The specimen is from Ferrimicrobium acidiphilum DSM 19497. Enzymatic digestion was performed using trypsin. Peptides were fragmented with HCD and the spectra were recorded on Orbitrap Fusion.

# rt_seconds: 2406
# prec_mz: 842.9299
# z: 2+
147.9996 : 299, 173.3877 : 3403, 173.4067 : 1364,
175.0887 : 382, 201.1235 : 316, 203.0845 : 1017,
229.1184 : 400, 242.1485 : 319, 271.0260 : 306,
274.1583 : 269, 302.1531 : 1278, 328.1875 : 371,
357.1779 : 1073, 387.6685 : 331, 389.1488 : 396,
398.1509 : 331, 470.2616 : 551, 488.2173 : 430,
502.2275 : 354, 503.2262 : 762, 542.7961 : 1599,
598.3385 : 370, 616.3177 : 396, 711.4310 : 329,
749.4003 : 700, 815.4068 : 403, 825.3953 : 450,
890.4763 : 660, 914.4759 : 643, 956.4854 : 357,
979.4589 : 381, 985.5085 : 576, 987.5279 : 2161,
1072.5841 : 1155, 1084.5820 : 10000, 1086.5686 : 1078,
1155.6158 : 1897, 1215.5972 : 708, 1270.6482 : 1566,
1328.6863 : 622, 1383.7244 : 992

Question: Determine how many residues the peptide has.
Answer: The peptide is 15 residues long.

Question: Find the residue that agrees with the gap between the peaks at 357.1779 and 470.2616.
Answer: Gap of 113.0837 observed, consistent with residue mass 113.0841 for leucine or isoleucine (L/I).

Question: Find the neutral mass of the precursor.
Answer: 1683.845 Da, from (m/z − 1.00728) × 2.

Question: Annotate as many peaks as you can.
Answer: 503.2262 [y4]; 815.4068 [y7 +QAL]; 914.4759 [y8 +V]; 985.5085 [y9 +A]; 1086.5686 [y10 +T]; 1215.5972 [y11 +E]; 1328.6863 [y12 +L]; 229.1184 [b2 +VE]; 357.1779 [b3 +Q]; 470.2616 [b4 +L]; 201.1235 [a2]

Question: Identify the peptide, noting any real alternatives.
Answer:
- VEQLETAVQALHEAF (prob. 0.99)

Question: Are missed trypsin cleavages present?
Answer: No.

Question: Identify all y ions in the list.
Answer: y4, y7, y8, y9, y10, y11 and y12.

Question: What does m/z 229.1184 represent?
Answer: m/z 229.1184 is labelled b2, which refers to the first 2 residues (VE), charge 1+.